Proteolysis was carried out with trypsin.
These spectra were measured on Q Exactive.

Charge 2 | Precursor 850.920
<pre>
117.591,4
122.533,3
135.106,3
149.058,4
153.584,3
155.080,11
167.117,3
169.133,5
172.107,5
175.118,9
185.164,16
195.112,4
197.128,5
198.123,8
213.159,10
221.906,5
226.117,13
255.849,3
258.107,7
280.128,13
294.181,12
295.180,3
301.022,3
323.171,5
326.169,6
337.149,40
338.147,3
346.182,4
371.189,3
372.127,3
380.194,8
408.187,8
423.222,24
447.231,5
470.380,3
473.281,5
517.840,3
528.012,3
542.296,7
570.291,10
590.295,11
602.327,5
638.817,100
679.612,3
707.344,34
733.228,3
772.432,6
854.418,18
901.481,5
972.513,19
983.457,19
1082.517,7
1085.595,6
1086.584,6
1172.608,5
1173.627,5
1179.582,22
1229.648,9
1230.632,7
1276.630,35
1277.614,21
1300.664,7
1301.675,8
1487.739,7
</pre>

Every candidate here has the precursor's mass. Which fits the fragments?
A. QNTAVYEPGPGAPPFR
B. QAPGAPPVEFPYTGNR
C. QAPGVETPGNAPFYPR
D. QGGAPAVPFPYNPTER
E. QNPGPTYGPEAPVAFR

B, QAPGAPPVEFPYTGNR.

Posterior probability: 0.99
Labelled peaks: internal PG at 155.080; internal PP-CO at 167.117; internal PV-CO at 169.133; a2 at 172.107; y1 at 175.118; internal PP at 195.112; internal PV at 197.128; internal APG at 226.117; b3-NH3 at 280.128; internal PPV at 294.181; internal PGAP at 323.171; internal PVE at 326.169; b4-NH3 at 337.149; y3 at 346.182; b5-NH3 at 408.187; internal PPVE at 423.222; y4 at 447.231; internal PPVEF at 570.291; y10++ at 590.295; y11++ at 638.817; y6 at 707.344; y7 at 854.418; y8 at 983.457; y9 at 1082.517; y10 at 1179.582; y11 at 1276.630